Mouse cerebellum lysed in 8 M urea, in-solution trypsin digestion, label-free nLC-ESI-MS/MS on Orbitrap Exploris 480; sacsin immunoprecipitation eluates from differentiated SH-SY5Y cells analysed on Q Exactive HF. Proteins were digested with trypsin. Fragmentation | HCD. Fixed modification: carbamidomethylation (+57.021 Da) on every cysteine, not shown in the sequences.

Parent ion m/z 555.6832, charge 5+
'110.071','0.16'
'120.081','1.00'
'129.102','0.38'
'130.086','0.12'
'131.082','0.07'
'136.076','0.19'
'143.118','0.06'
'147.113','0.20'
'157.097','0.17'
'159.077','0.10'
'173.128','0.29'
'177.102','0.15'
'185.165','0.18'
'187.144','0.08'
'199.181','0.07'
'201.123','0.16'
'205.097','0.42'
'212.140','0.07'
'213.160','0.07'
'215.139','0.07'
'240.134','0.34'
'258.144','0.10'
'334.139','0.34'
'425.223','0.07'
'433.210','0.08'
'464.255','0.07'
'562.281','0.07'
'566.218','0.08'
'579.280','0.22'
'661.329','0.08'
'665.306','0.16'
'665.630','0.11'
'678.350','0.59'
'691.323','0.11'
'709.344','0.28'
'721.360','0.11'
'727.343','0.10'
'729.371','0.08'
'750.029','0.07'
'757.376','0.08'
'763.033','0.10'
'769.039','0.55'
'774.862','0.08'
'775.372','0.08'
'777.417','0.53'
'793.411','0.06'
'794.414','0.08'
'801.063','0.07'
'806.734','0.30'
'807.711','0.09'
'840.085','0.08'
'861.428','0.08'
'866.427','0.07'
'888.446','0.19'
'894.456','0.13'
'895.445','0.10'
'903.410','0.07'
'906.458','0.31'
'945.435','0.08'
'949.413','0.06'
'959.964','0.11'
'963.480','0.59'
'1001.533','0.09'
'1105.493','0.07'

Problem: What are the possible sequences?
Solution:
#1 VGTVIGSNKLEQMPSKEDAVEHFMK: 99%

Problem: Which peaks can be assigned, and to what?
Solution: 147.11 y1; 425.22 y3; 562.28 y4; 691.32 y5; 861.43 y7; 1105.49 y9; 709.34 y12²⁺; 774.86 y13²⁺; 903.41 y15²⁺; 959.96 y16²⁺; 750.03 y19³⁺; 769.04 y20³⁺; 806.73 y21³⁺; 157.10 b2; 258.14 b3; 130.09 y1-NH3; 240.13 b3-H2O; 129.10 a2; 110.07 H immonium; 120.08 F immonium

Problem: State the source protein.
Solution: Poly [ADP-ribose] polymerase (Parp1, Q921K2, Mus musculus), residues 592 to 616.

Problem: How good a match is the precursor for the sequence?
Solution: +0.6 ppm, based on a calculated m/z of 555.6829.

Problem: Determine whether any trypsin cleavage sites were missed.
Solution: The chain stayed uncut after K9 and K16, which makes 2.

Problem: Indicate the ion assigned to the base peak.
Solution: At m/z 120.081 the ion is F immonium, which denotes the immonium ion of phenylalanine.